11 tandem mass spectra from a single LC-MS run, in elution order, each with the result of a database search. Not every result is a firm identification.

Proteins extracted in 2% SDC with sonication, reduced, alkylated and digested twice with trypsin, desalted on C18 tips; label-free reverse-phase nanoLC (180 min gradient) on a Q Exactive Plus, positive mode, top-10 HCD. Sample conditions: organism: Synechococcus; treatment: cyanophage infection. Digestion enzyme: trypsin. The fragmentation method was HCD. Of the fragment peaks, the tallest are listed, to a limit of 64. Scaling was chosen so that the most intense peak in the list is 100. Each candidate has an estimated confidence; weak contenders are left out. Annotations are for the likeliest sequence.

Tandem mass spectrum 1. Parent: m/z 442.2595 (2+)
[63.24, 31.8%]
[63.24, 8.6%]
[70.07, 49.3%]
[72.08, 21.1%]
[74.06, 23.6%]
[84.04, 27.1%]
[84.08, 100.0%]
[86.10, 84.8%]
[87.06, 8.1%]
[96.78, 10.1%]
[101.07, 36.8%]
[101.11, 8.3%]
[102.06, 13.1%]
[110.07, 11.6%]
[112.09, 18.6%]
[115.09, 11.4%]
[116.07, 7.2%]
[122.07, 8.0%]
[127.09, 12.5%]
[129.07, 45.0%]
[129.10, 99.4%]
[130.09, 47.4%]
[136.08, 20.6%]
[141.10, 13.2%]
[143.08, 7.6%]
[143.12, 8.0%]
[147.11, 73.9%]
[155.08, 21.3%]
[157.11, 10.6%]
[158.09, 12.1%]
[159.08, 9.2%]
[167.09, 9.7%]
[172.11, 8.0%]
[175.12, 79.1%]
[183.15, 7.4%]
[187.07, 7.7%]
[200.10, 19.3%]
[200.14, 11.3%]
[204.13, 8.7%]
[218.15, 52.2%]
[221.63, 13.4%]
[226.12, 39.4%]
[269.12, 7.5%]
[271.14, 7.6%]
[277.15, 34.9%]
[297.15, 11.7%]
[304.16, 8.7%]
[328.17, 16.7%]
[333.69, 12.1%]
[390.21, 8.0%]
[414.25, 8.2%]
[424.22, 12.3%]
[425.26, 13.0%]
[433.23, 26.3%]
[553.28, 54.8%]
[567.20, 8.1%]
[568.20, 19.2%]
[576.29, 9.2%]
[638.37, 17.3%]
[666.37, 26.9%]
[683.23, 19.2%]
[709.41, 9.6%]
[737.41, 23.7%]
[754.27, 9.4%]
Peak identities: -
Proposed sequence: unknown

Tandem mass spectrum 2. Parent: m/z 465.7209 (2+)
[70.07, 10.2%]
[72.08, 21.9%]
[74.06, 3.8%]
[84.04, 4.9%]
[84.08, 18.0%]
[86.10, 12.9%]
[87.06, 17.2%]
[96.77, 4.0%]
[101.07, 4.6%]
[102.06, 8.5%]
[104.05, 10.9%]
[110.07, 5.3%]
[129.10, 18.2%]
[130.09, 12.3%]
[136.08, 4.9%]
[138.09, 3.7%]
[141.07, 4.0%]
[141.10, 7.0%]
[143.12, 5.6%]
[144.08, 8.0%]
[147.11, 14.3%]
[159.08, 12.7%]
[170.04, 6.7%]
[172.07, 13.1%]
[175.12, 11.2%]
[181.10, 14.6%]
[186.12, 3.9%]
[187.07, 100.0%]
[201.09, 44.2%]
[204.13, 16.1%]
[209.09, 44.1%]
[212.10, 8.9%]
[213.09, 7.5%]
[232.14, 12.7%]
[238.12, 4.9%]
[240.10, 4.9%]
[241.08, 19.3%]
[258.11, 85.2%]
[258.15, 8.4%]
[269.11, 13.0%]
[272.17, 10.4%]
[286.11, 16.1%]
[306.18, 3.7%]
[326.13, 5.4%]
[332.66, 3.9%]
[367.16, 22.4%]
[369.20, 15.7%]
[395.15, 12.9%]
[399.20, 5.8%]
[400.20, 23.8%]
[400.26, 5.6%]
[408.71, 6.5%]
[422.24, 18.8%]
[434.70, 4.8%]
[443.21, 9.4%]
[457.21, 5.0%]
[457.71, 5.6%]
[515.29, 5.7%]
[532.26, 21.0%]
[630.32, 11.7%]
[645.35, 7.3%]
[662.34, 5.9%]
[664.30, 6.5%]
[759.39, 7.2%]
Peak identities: -
Proposed sequence: unidentified

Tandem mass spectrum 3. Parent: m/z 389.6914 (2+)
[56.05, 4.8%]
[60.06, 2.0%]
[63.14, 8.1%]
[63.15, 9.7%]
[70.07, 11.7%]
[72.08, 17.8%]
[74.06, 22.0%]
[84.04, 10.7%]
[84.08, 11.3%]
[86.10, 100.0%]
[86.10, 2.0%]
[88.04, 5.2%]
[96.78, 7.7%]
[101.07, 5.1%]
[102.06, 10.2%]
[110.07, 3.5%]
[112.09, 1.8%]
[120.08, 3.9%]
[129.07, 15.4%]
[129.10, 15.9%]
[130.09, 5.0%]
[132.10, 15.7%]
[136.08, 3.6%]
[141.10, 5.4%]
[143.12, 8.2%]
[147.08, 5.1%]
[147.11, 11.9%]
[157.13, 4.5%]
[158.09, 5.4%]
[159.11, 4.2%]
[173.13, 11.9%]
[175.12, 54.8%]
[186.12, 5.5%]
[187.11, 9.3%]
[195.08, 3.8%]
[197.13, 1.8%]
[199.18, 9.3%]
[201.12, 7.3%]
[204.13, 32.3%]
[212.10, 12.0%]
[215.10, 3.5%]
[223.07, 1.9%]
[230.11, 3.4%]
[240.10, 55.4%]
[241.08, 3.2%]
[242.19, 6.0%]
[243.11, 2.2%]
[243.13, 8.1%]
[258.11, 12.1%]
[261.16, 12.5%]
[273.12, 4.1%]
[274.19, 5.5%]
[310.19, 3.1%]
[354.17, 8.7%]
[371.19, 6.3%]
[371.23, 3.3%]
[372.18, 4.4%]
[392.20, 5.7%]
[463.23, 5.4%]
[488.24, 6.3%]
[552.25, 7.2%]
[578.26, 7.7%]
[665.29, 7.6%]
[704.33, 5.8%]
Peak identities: [(147.11, "y1 +K"), (204.13, "y2 +G"), (392.20, "y3 +M[+57.0215]"), (463.23, "y4 +A"), (578.26, "y5 +D"), (665.29, "y6 +S"), (201.12, "b2 +LS"), (129.10, "y1-H2O"), (130.09, "y1-NH3"), (186.12, "y2-H2O"), (187.11, "y2-NH3"), (173.13, "a2"), (84.08, "imm K-NH3"), (86.10, "imm L/I"), (88.04, "imm D")]
Proposed sequence: LSDAM[+57.0215]GK (70%)

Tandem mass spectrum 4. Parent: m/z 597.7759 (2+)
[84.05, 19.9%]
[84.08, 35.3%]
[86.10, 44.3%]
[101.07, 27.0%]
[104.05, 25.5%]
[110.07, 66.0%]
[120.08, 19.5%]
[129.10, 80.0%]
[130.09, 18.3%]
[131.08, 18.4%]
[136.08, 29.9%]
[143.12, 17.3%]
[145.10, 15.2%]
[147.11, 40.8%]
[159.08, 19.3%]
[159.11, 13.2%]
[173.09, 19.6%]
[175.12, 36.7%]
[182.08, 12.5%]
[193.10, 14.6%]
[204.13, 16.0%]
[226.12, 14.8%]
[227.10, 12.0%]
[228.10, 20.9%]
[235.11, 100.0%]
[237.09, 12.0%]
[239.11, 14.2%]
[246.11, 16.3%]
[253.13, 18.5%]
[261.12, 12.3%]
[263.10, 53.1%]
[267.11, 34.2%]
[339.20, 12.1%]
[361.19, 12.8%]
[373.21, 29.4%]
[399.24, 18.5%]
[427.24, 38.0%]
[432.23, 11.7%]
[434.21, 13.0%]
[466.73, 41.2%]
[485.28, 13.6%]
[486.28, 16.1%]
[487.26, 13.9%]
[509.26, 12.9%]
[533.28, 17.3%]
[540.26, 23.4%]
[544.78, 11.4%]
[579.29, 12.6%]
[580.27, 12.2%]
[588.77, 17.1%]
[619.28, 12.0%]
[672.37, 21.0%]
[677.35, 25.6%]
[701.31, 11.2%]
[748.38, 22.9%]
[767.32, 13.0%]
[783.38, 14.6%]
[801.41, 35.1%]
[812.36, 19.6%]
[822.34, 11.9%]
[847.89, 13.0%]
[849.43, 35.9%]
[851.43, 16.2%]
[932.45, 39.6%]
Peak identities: [(147.11, "y1 +K"), (373.21, "y3 +PE"), (672.37, "y5 +K[+57.0215]N"), (801.41, "y6 +E"), (932.45, "y7 +M"), (466.73, "y7^2"), (540.26, "y8^2 +F"), (263.10, "b2 +DF"), (822.34, "b6"), (129.10, "y1-H2O"), (130.09, "y1-NH3"), (235.11, "a2"), (588.77, "p-H2O^2"), (84.05, "imm E-H2O"), (84.08, "imm K-NH3"), (104.05, "imm M"), (120.08, "imm F")]
Proposed sequence: DFMEK[+57.0215]NPEK (75%)

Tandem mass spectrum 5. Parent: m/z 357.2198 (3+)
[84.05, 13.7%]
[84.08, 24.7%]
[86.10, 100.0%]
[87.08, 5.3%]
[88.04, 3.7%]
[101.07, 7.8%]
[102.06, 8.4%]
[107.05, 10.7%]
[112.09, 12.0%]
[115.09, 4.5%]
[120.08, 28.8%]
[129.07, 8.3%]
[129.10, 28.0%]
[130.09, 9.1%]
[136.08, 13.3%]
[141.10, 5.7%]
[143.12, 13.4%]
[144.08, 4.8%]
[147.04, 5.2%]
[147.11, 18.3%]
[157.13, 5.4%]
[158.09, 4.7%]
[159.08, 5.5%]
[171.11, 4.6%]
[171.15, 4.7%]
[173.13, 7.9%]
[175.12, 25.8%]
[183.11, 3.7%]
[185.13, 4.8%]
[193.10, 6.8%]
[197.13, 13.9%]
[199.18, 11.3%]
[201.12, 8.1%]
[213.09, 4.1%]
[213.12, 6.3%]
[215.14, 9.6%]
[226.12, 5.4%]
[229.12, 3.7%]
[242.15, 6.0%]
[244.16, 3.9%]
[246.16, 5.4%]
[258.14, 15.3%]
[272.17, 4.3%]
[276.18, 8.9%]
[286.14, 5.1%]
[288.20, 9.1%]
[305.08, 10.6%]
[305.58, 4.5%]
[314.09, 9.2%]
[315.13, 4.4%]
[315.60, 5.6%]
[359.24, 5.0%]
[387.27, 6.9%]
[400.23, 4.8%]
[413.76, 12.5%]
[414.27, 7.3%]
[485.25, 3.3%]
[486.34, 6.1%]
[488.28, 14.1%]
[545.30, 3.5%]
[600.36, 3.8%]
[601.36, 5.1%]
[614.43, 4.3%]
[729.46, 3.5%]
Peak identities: [(175.12, "y1 +R"), (288.20, "y2 +L"), (387.27, "y3 +V"), (486.34, "y4 +V"), (614.43, "y5 +K"), (729.46, "y6 +D"), (413.76, "y7^2 +P"), (276.18, "y7^3"), (158.09, "y1-NH3"), (102.06, "a1"), (215.14, "a2"), (84.05, "imm E-H2O"), (84.08, "imm K-NH3"), (86.10, "imm L/I"), (88.04, "imm D"), (112.09, "imm R-NH3")]
Proposed sequence: EIPDKVVLR isolated at M+1 (99%)
Bonds covered: 7 of 8
Order taken from the database: E1-I2

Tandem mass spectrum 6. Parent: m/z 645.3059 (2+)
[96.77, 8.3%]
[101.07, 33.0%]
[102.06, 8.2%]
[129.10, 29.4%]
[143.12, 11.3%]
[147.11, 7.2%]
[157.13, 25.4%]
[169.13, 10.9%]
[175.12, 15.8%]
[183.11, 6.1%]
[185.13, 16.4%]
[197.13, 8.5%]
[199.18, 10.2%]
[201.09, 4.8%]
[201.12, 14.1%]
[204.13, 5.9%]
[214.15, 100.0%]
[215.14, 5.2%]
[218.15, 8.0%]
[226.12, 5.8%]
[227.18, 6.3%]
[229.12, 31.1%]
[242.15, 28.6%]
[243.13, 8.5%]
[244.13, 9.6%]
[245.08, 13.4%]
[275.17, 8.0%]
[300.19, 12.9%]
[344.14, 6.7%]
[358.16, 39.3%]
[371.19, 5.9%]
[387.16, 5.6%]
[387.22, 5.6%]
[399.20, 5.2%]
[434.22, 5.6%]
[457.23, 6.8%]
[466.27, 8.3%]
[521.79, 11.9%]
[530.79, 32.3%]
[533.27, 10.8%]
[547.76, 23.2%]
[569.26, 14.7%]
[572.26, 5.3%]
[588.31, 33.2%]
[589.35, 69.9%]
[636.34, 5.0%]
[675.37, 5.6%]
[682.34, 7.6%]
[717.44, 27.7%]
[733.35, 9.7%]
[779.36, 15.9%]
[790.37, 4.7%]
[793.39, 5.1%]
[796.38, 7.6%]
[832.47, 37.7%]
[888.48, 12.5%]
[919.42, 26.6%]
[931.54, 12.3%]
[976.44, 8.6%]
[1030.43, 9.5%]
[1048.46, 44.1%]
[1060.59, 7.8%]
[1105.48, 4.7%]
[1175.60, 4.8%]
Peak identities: [(147.11, "y1 +K"), (218.15, "y2 +A"), (533.27, "y4 +WE"), (733.35, "y6 +AE"), (919.42, "y8 +GE"), (1048.46, "y9 +E"), (242.15, "b2 +[+57.0215]-AL"), (371.19, "b3 +E"), (129.10, "y1-H2O"), (201.12, "y2-NH3"), (101.07, "a1"), (214.15, "a2"), (102.06, "imm E")]
Proposed sequence: [+57.0215]-ALEGEAEWEAK (35%)

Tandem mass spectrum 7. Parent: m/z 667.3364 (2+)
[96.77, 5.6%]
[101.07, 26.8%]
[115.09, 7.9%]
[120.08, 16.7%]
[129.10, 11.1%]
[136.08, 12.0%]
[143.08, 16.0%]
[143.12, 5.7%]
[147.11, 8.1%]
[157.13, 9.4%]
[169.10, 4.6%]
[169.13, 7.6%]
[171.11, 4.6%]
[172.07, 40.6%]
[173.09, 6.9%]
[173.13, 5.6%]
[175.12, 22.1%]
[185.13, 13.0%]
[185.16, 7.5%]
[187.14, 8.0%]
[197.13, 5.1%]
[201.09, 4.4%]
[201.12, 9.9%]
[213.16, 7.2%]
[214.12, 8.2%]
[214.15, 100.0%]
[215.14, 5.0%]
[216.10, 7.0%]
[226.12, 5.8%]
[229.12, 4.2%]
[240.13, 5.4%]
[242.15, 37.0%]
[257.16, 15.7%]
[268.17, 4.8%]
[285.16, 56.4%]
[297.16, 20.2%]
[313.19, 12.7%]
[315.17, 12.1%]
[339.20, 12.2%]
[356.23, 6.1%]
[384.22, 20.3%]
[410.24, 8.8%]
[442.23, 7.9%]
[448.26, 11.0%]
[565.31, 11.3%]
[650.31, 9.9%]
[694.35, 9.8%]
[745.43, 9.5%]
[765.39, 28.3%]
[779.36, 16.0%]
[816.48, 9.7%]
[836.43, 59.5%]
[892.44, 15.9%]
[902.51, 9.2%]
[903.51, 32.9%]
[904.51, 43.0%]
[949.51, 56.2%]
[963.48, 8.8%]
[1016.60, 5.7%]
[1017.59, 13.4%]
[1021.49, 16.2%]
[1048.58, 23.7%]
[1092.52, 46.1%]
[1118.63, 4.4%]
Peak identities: [(147.11, "y1 +K"), (448.26, "y4 +GLM"), (650.31, "y6 +SD"), (779.36, "y7 +E"), (892.44, "y8 +L"), (1021.49, "y9 +E"), (1092.52, "y10 +A"), (242.15, "b2 +[+57.0215]-AL"), (313.19, "b3 +A"), (442.23, "b4 +E"), (129.10, "y1-H2O"), (101.07, "a1"), (214.15, "a2")]
Proposed sequence: [+57.0215]-ALAELESDGLMK (60%)

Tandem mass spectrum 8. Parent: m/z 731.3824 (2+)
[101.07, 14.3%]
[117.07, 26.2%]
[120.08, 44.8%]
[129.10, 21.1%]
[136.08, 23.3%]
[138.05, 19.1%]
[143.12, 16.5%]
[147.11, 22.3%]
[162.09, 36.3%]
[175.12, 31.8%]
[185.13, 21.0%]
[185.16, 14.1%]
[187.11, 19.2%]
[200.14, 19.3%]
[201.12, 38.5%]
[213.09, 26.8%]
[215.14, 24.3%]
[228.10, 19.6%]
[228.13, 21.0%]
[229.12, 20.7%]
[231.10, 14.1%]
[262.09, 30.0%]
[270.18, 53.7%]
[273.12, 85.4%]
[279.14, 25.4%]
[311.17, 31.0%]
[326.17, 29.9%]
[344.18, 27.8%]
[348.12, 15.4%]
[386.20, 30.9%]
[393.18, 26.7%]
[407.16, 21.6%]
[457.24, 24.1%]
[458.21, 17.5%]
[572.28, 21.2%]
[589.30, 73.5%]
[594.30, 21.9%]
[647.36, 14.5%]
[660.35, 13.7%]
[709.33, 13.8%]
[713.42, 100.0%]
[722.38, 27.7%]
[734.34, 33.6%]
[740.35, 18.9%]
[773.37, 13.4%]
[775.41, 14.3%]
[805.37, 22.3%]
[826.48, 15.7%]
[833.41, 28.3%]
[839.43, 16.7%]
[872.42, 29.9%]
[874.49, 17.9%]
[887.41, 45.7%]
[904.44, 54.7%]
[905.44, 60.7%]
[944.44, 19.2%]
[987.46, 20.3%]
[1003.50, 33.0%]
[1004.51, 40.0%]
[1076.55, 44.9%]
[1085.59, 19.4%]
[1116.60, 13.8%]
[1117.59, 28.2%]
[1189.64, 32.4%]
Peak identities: [(147.11, "y1 +K"), (647.36, "y5"), (775.41, "y6 +Q"), (874.49, "y7 +V"), (1076.55, "y9 +AM"), (1189.64, "y10 +L"), (273.12, "b2 +[+57.0215]-SQ"), (386.20, "b3 +L"), (457.24, "b4 +A"), (129.10, "y1-H2O"), (117.07, "a1"), (722.38, "p-H2O^2"), (101.07, "imm Q")]
Proposed sequence: [+57.0215]-SQLAMVQTNWVK (65%)

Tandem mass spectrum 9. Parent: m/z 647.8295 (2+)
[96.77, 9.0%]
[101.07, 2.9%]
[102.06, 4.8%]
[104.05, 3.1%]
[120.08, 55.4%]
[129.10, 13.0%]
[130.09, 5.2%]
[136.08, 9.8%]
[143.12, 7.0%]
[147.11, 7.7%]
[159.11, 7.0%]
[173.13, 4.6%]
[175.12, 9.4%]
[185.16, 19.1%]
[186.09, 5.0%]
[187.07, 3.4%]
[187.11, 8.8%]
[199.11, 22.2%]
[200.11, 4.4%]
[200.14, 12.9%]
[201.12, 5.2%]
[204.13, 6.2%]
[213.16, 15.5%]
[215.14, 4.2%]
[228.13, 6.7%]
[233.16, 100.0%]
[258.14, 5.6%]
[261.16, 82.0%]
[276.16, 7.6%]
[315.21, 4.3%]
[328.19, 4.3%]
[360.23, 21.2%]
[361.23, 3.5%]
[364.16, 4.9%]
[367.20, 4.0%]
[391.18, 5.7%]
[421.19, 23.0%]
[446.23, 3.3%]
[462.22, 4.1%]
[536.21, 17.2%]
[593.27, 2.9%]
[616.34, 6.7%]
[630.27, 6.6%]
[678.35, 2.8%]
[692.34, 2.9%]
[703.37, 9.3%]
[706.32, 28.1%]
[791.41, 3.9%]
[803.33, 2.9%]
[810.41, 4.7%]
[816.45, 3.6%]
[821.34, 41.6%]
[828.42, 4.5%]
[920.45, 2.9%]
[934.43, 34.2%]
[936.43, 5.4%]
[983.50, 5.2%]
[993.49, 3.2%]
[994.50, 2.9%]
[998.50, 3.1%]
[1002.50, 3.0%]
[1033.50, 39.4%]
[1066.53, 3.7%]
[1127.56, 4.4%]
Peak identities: [(147.11, "y1 +K"), (204.13, "y2 +G"), (364.16, "y3 +C[+57.0215]"), (421.19, "y4 +G"), (536.21, "y5 +D"), (706.32, "y7 +GI"), (821.34, "y8 +D"), (934.43, "y9 +L"), (1033.50, "y10 +V"), (261.16, "b2 +FI"), (360.23, "b3 +V"), (129.10, "y1-H2O"), (130.09, "y1-NH3"), (187.11, "y2-NH3"), (803.33, "y8-H2O"), (233.16, "a2"), (185.16, "internal IV-CO"), (213.16, "internal IV"), (328.19, "internal VLD"), (120.08, "imm F")]
Proposed sequence: FIVLDGIDGC[+57.0215]GK isolated at M+1 (99%)
Bonds covered: 9 of 11
Order taken from the database: F1-I2, G6-I7

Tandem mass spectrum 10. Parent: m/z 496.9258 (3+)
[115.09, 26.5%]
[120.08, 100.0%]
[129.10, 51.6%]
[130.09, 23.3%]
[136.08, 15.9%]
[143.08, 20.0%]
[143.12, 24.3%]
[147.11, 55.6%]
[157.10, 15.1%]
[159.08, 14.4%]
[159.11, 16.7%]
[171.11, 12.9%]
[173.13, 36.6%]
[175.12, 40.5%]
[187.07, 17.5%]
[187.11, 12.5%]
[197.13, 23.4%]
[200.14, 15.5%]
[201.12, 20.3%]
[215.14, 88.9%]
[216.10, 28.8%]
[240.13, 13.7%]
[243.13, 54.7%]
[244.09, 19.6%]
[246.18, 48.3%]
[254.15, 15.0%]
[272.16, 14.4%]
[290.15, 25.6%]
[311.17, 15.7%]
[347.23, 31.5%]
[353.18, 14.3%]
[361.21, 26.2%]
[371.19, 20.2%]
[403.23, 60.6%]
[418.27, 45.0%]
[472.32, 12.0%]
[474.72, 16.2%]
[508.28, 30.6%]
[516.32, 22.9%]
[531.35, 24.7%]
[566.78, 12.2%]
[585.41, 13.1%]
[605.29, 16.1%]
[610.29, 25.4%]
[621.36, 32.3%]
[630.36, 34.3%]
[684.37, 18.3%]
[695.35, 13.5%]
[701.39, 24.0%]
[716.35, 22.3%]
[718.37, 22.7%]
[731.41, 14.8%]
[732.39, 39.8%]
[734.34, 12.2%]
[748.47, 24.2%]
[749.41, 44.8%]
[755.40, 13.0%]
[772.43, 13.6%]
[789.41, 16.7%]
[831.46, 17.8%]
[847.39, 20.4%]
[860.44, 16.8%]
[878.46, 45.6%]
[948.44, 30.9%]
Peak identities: [(175.12, "y1 +R"), (716.35, "y5"), (847.39, "y6 +M"), (948.44, "y7 +T"), (474.72, "y7^2"), (566.78, "y9^2 +AL"), (610.29, "y10^2 +S"), (695.35, "y12^2 +GL"), (157.10, "b2 +VG"), (129.10, "a2"), (254.15, "internal LSA-H2O"), (272.16, "internal LSA"), (120.08, "imm F")]
Proposed sequence: VGLSALTMAEH[+57.0215]FR (55%) / VGLSALTMAE[+57.0215]HFR (15%)
Too few site-determining ions to place the modification firmly.

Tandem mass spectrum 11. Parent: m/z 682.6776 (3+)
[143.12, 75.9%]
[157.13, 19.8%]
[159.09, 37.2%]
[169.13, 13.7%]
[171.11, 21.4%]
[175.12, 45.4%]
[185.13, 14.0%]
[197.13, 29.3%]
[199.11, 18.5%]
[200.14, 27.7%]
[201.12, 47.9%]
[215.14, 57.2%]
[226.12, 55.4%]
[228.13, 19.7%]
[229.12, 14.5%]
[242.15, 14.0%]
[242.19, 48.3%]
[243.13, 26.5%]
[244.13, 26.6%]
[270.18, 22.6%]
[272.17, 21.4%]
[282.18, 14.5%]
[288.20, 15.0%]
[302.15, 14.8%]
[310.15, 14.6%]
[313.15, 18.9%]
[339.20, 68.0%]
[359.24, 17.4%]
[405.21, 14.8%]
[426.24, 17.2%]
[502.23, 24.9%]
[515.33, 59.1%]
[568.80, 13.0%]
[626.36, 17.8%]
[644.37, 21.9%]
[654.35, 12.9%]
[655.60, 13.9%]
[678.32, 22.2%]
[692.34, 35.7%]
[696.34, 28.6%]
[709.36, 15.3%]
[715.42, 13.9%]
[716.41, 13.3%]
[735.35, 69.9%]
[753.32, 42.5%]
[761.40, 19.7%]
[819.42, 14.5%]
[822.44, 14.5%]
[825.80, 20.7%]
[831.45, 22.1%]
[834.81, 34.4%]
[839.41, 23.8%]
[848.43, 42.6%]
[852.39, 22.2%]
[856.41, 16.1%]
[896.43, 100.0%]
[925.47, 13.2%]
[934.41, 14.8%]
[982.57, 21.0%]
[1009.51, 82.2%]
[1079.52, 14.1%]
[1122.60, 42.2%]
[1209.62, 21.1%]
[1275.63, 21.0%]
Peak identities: [(175.12, "y1 +R"), (405.21, "y3 +TE"), (678.32, "y5 +C[+57.0215]I"), (735.35, "y6 +G"), (848.43, "y7 +L"), (696.34, "y12^2"), (229.12, "b2 +DL"), (201.12, "a2")]
Proposed sequence: DLPTNLPEGLM[+15.9949]LGC[+57.0215]ITER isolated at M+1 (85%)
Bonds covered: 7 of 17
Order taken from the database: D1-L2, P3-L6, P7-M11, C14-I15, T16-E17